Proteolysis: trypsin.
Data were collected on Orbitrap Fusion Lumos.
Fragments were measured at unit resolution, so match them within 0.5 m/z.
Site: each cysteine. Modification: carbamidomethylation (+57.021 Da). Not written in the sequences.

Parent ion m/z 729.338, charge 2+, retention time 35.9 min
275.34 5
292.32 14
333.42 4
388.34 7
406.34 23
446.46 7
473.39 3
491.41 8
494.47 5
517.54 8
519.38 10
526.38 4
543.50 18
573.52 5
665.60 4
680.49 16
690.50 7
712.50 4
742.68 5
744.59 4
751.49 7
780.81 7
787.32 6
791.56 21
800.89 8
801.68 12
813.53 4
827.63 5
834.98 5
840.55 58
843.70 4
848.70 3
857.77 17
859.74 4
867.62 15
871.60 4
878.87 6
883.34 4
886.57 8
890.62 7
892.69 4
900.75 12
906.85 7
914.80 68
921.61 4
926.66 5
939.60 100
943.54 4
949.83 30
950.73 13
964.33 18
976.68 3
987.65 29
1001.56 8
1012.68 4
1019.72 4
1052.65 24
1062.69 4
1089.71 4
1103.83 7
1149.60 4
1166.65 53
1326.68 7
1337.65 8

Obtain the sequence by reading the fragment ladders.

At charge 2+, a precursor m/z of 729.338 gives a neutral mass of 1456.661 Da.

Take water plus a proton (19.018) as the start and read the y series from the C-terminus:
y ion 333.42: +314.40 = perhaps K/Q + W (order unknown)
y ion 446.46: +113.04 = L/I
y ion 517.54: +71.08 = A
y ion 680.49: +162.95 = Y
y ion 840.55: +160.06 = C(+57.02)
y ion 939.60: +99.05 = V
y ion 1052.65: +113.05 = L/I
y ion 1166.65: +114.00 = N
y ion 1326.68: +160.03 = C(+57.02)
Subtract the last y ion from the whole peptide (MH+): 130.99 = M

b series (read from the N-terminus; start 1.007, a proton):
b2 292.32: +291.31 = perhaps C(+57.02) + M, or K/Q + Y (order unknown)
b3 406.34: +114.02 = N
b4 519.38: +113.04 = L/I
b ion 1012.68: +493.30 = an unresolved gap

The steps fix MCNLVCYAL<gap 314.40>, where a mass stands for residues that they leave open. I and L are not distinguished.

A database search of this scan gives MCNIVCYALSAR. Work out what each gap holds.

Gap 314.40 -> SAR (314.170)
Calculated mass 1456.663 Da; observed 1456.661 Da.

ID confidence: firm
Fragment assignments: b2 292.32, y3 333.42, b3-H2O 388.34, b3 406.34, y4 446.46, a4 491.41, y5 517.54, b4 519.38, y6 680.49, y7 840.55, y8-H2O 921.61, y8 939.60, b8 1012.68, y9 1052.65, y10 1166.65, y11 1326.68